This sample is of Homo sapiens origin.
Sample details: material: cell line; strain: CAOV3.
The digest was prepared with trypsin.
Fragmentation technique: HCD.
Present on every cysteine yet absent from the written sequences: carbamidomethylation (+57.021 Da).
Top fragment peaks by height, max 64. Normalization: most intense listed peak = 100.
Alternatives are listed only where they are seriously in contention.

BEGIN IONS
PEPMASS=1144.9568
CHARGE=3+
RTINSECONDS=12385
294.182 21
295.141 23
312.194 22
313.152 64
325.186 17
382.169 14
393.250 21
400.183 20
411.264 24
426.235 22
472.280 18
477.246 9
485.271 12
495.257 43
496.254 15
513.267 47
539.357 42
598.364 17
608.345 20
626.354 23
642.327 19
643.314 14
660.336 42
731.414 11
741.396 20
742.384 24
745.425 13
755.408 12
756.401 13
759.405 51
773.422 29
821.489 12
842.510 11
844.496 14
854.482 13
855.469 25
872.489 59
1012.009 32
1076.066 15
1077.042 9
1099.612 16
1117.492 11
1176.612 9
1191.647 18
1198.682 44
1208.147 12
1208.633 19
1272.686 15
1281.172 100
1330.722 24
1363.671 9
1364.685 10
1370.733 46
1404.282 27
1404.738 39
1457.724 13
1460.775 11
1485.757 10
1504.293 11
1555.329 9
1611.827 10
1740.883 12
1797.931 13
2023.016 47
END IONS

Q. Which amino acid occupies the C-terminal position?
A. Lysine, written K.

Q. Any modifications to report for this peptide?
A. Negative.

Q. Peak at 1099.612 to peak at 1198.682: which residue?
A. Difference 99.070, in line with valine (V) (residue mass 99.068).

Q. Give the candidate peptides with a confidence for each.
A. {"IPNTSLFVPLTVKPQGPSADGDVGAELTRPLDK": "near certain, 99%"}

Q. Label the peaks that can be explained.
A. 472.280 -> y4 | 842.510 -> y7 +LTR | 1099.612 -> y10 +GAE | 1198.682 -> y11 +V | 1370.733 -> y13 +GD | 1485.757 -> y14 +D | 1740.883 -> y17 +PSA | 2023.016 -> y20 +PQG | 1012.009 -> y20²⁺ | 1076.066 -> y21²⁺ +K | 1281.172 -> y25²⁺ | 1330.722 -> y26²⁺ +V | 1504.293 -> y29²⁺ +SLF | 325.186 -> b3 +IPN | 426.235 -> b4 +T | 513.267 -> b5 +S | 626.354 -> b6 +L | 773.422 -> b7 +F | 872.489 -> b8 +V | 1272.686 -> y25-NH3²⁺ | 495.257 -> b5-H2O | 608.345 -> b6-H2O | 755.408 -> b7-H2O | 756.401 -> b7-NH3 | 854.482 -> b8-H2O | 855.469 -> b8-NH3 | 485.271 -> a5 | 745.425 -> a7 | 844.496 -> a8 | 294.182 -> internal-PLT-H2O | 295.141 -> internal-PNT-H2O | 312.194 -> internal-PLT | 313.152 -> internal-PNT | 400.183 -> internal-PNTS | 411.264 -> internal-VPLT | 539.357 -> internal-PLTVK | 660.336 -> internal-PNTSLF

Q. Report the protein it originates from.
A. ATP-dependent RNA helicase SUPV3L1, mitochondrial (SUPV3L1, Q8IYB8), residues 58 to 90.

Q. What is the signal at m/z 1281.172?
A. Peak at m/z 1281.172, assigned y25²⁺: the last 25 residues (PLTVKPQGPSADGDVGAELTRPLDK), charge 2+.